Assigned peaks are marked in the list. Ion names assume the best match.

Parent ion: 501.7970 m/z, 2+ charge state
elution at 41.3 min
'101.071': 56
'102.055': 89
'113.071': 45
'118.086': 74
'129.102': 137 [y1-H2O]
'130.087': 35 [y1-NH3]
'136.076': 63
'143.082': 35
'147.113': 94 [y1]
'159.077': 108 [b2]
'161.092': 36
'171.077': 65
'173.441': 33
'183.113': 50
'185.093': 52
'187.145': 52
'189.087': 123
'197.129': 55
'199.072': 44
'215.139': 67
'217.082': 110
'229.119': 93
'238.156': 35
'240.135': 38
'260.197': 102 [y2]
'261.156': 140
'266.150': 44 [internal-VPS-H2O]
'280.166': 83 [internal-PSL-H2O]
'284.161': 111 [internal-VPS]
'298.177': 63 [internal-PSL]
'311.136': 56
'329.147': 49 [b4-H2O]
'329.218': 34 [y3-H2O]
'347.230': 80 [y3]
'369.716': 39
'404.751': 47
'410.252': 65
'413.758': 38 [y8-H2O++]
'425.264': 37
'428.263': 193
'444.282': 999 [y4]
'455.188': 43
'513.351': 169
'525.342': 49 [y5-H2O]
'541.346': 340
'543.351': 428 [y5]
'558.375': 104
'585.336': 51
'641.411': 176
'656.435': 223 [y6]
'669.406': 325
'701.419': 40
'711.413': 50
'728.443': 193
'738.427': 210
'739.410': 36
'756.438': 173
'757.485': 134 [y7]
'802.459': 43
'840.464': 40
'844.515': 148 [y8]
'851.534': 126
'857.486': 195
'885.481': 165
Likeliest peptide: ASSTIVPSLK
Est. probability: 0.99
Other candidates: none
Mods: none
Calculated mass: 1001.5757 Da
Matched intensity: 41%
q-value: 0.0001
Protein's organism: Homo sapiens
Measured neutral mass: 1001.579 Da
Residues the ladder does not order: A1-S2

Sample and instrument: Source species: Homo sapiens. The peptides under study were measured in the absence of a protease digestion step. For these measurements the instrument was Orbitrap Fusion.